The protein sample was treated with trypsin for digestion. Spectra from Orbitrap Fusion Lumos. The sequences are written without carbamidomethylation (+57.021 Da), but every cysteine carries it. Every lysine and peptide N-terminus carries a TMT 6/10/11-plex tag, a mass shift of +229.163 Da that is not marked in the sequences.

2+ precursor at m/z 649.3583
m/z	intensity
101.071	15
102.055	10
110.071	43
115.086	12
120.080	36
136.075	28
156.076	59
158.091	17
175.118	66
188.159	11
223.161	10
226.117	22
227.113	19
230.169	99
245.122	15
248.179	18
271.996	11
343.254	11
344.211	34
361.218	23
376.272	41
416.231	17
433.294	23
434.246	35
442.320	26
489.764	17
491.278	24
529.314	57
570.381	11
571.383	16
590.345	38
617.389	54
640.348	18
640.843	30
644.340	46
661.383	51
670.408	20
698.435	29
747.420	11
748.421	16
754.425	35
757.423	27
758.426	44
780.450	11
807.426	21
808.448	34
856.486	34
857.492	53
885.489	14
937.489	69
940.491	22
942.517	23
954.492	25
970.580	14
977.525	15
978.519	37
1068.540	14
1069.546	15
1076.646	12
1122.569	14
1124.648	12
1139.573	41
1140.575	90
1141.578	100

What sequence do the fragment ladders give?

Precursor neutral mass is 1296.702 Da (m/z 649.3583, charge state 2+).

y ladder (C-terminus first), start = water + proton (19.018):
y1 175.118: +156.100 = R
y3 361.218: +186.100 = a gap that may be S + V (this step gives no order)
y(n) 807.426: +446.208 = a gap of unknown composition
y(n) 954.492: +147.066 = F
Beyond the last y ion, up to the whole peptide (MH+): 343.22 = N with the terminal +229.16

Take a proton (1.007) as the start and read the b series from the N-terminus:
b1 344.211: +343.204 = N with the terminal +229.16
b2 491.278: +147.067 = F
b3 590.345: +99.067 = V
b4 661.383: +71.038 = A
b5 808.448: +147.065 = F
b6 937.489: +129.041 = E
Whole peptide (MH+, less water) minus the last b ion: 342.21 = a gap of unknown composition

That gives NFVAFE{186.100}R; these steps do not settle the rest.

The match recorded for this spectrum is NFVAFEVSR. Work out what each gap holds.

186.100 Da is VS, whose residues add up to 186.100.
Total: 1296.703 Da calculated, 1296.702 Da from the precursor.

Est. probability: 99%
Fragment assignments: [(175.118, "y1 +R"), (361.218, "y3 +VS"), (807.426, "y7"), (954.492, "y8 +F"), (344.211, "b1 +N"), (491.278, "b2 +F"), (590.345, "b3 +V"), (661.383, "b4 +A"), (808.448, "b5 +F"), (937.489, "b6 +E"), (158.091, "y1-NH3"), (245.122, "y2-NH3"), (780.450, "a5"), (640.348, "prec-H2O²⁺"), (640.843, "prec-NH3²⁺"), (102.055, "E immonium"), (120.080, "F immonium"), (230.169, "tag ion")]